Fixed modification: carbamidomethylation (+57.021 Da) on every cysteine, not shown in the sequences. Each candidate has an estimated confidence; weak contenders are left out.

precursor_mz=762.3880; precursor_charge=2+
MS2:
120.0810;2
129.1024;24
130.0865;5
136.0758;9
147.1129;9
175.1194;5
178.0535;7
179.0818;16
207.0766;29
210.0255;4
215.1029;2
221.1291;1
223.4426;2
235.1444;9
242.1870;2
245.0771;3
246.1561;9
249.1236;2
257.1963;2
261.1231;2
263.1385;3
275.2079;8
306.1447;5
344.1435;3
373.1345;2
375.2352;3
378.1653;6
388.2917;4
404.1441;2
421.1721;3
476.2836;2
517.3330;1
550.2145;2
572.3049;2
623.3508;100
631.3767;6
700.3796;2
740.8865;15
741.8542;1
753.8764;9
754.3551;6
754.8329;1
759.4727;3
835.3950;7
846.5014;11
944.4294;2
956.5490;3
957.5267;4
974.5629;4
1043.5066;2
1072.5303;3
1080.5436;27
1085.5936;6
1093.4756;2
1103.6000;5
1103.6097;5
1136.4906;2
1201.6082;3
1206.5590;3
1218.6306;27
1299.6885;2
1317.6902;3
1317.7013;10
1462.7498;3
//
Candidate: [Carbamyl]-YVDEQSKNELKK
Assignment confidence: 80%
Peaks accounted for: 129.1024 = y1-H2O, 130.0865 = y1-NH3, 136.0758 = Y immonium, 147.1129 = y1, 179.0818 = a1, 207.0766 = b1, 257.1963 = y2-H2O, 275.2079 = y2, 306.1447 = b2, 344.1435 = internal VDE, 373.1345 = internal DEQ, 388.2917 = y3, 421.1721 = b3, 517.3330 = y4, 550.2145 = b4, 631.3767 = y5, 753.8764 = prec-NH3++, 759.4727 = y6, 846.5014 = y7, 956.5490 = y8-H2O, 974.5629 = y8, 1085.5936 = y9-H2O, 1103.6097 = y9, 1136.4906 = b9, 1201.6082 = y10-NH3, 1218.6306 = y10, 1299.6885 = y11-H2O, 1317.7013 = y11

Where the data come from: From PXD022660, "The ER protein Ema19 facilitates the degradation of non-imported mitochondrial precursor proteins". Organisms in this study: Chlamydomonas reinhardtii and Saccharomyces cerevisiae. Experimental condition: material: cell lysate; medium: full medium with 2% glucose; extract: GFP-Trap co-immunoprecipitation, on-bead tryptic digest. Proteolytic enzyme: trypsin. The spectra were recorded on Q Exactive HF. Charge deconvolution was applied to those fragments whose charge was readable.